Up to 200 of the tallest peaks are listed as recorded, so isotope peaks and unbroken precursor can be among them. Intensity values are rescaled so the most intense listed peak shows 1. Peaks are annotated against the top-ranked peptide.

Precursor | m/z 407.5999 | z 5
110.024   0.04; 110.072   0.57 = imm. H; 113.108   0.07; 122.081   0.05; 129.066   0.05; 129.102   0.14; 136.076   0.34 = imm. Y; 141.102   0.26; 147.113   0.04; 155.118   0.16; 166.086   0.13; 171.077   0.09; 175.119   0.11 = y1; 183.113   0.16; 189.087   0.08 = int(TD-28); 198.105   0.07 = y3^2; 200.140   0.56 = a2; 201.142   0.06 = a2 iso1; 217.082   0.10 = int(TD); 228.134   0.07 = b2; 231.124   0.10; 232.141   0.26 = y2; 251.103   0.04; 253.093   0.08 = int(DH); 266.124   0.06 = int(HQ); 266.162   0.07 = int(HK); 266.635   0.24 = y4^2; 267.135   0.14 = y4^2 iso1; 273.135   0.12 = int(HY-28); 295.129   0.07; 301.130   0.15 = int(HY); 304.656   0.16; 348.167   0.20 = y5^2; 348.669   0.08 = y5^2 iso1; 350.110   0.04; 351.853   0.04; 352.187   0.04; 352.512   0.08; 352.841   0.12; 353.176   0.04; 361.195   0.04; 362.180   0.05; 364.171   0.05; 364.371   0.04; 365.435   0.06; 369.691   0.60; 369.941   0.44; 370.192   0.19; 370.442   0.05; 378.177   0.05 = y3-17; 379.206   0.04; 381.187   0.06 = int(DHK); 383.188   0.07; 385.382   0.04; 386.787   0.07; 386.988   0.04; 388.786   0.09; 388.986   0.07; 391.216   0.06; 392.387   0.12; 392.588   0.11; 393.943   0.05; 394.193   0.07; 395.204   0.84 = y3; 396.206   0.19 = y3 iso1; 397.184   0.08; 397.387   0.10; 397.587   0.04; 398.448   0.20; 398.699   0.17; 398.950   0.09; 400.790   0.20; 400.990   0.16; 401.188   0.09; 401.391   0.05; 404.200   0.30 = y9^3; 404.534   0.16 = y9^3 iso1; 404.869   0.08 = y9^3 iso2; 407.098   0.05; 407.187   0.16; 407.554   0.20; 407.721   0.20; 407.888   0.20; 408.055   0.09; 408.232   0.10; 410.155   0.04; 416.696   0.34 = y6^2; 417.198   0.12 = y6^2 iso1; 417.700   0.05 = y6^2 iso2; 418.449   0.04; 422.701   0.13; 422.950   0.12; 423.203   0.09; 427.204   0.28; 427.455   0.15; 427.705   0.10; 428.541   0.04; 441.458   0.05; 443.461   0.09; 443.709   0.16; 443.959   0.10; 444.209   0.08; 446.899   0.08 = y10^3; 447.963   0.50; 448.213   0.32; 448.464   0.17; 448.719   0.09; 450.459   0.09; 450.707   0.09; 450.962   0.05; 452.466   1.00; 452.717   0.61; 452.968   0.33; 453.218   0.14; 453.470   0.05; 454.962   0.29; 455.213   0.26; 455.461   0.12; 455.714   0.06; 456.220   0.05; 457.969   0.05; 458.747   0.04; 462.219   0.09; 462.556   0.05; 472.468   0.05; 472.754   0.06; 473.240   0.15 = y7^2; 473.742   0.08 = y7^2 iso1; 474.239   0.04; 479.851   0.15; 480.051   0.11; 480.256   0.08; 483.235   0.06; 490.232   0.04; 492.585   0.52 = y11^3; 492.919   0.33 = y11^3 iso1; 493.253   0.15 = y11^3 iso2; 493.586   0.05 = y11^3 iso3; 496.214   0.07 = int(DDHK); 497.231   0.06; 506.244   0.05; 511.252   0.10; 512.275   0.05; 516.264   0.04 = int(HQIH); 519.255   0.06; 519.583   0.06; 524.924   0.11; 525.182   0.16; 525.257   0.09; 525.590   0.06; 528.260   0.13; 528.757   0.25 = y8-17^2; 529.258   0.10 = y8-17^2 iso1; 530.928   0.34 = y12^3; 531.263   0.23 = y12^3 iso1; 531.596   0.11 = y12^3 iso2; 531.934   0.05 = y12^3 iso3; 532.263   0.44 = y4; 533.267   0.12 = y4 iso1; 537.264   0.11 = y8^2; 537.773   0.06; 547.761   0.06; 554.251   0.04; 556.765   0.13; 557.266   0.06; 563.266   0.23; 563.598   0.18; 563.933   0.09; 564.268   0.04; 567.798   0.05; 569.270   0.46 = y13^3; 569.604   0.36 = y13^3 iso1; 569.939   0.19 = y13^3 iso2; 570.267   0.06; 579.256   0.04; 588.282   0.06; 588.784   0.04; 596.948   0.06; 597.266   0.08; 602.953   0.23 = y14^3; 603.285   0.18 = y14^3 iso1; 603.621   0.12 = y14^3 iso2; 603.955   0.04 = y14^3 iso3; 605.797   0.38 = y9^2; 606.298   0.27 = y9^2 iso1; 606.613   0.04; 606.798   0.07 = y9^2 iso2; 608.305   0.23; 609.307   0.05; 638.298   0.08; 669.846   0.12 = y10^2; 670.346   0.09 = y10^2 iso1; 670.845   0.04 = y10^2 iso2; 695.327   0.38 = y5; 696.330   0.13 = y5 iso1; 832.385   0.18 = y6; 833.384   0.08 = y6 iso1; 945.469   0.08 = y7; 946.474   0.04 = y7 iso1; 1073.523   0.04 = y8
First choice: NITDDHKHQIHYHYGR, 99%
Mods: none | Chemical formula: C89H128N30O26 | Bond coverage: 14 of 15 | Organism: Homo sapiens | Observed mass: 2032.963 Da | Residues whose order the peaks leave open: N1-I2

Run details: The sample comes from Homo sapiens. The method of fragmentation was HCD.